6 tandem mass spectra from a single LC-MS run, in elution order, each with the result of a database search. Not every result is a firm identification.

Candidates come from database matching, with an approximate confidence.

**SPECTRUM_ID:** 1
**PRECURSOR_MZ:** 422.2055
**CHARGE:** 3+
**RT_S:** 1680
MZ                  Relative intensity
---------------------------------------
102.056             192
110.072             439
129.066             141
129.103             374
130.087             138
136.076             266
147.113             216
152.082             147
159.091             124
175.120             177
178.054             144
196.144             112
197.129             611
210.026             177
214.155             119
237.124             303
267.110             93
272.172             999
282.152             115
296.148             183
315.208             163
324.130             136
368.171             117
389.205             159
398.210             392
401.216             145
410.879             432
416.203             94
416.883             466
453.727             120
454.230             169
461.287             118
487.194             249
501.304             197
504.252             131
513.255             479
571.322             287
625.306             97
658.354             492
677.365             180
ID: (ac)-HSGYTSEWKK, probability 60%
Fragment annotation:
110.072	H immonium
129.103	y1-H2O
136.076	Y immonium
487.194	b4
147.113	y1
102.056	E immonium
677.365	y5
152.082	a1
130.087	y1-NH3
324.130	b3
159.091	W immonium
461.287	y3
416.203	prec-H2O+++
267.110	b2

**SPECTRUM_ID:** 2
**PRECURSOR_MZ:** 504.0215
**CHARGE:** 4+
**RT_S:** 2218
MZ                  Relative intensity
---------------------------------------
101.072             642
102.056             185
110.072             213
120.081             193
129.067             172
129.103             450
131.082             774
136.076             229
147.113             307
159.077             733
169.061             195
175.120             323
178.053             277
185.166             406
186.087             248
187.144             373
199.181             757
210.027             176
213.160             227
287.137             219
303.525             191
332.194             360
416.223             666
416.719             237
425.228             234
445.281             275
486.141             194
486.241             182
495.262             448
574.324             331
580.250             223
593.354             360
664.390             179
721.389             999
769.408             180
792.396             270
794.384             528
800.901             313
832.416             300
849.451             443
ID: LIGQSDM(ox)SHIHIAPHALR with an M+1 precursor, probability 55%
Fragment annotation:
199.181	a2
101.072	Q immonium
593.354	y5
574.324	y10-NH3++
175.120	y1
800.901	y14++
792.396	y14-NH3++
110.072	H immonium
664.390	y6

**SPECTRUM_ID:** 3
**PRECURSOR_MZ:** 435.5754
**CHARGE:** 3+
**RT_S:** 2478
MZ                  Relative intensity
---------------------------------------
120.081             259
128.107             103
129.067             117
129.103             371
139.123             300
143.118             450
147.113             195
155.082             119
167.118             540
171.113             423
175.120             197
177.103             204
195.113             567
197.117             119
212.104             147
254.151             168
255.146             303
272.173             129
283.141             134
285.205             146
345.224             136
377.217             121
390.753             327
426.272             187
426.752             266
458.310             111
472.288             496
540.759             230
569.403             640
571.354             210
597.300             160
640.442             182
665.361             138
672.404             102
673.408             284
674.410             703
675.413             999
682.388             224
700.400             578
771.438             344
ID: VTKEC(cam)LDIGIR with an M+1 precursor, probability 55%
Fragment annotation:
175.120	y1
345.224	y3
458.310	y4

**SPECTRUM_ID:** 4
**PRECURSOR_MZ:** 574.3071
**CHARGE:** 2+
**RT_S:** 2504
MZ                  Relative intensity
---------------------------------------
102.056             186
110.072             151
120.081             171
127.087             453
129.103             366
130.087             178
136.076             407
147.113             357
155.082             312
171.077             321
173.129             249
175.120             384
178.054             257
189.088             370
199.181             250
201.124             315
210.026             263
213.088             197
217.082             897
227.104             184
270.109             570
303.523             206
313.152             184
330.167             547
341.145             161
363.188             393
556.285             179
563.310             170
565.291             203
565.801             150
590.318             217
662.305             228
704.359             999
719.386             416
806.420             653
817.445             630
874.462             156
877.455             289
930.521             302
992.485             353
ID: TDLINNISEK with an M+1 precursor, probability 99%
Fragment annotation:
704.359	y6
217.082	b2
817.445	y7
330.167	b3
363.188	y3
189.088	a2
129.103	y1-H2O
147.113	y1
930.521	y8
590.318	y5
565.291	prec-NH3++
102.056	E immonium
130.087	y1-NH3

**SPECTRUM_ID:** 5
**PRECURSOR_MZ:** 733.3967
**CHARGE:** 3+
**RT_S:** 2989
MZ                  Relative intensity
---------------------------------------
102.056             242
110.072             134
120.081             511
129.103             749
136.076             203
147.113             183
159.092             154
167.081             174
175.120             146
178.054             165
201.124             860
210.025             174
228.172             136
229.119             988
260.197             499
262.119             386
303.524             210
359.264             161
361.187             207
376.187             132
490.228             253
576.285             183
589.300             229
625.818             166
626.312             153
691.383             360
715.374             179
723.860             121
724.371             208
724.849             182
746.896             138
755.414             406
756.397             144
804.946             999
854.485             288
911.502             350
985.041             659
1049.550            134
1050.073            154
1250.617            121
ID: VEFNVVQGNRGPQAENVVKL with an M+1 precursor, probability 90%
Fragment annotation:
804.946	y15++
229.119	b2
201.124	a2
985.041	y18++
120.081	F immonium
260.197	y2
755.414	y14++
262.119	int. FN
691.383	y13++
911.502	y17++
854.485	y16++
490.228	b4
102.056	E immonium
589.300	b5
361.187	int. FNV
359.264	y3
746.896	y14-NH3++
228.172	int. VK
1049.550	y19++
376.187	b3

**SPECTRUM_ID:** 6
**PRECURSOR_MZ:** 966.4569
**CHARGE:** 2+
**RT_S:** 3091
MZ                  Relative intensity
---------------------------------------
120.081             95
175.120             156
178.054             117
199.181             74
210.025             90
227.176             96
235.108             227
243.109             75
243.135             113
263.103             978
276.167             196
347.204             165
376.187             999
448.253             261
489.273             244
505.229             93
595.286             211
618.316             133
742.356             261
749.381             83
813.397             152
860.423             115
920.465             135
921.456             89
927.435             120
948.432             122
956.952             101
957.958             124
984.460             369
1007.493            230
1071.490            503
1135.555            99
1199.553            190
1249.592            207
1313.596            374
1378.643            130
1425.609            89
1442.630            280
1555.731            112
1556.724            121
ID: DFILENQSGNAFM(ox)TATR with an M+1 precursor, probability 99%
Fragment annotation:
376.187	b3
263.103	b2
1071.490	y10
1313.596	y12
984.460	y9
1442.630	y13
448.253	y4
742.356	y6
489.273	b4
1007.493	y10-CH4SO
235.108	a2
595.286	y5
1249.592	y12-CH4SO
276.167	y2
1199.553	y11
347.204	y3
175.120	y1
813.397	y7
920.465	y9-CH4SO
618.316	b5
1378.643	y13-CH4SO
1556.724	y14 13C
927.435	y8
860.423	b7
243.135	int. LE
1555.731	y14
956.952	prec-H2O++
1135.555	y11-CH4SO
227.176	int. IL
120.081	F immonium
1425.609	y13-NH3
243.109	int. NQ
199.181	int. IL-CO

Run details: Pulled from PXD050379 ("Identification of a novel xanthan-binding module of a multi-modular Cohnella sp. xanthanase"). The biological source of the sample is Cohnella sp. Experimental condition: strain: 56 VKM B-36720; genome: JAZDQE000000000; material: culture supernatant (secretome); extract: in-gel tryptic digest. The digesting enzyme was trypsin. For these measurements the instrument was Q Exactive HF and fragmentation was done by HCD.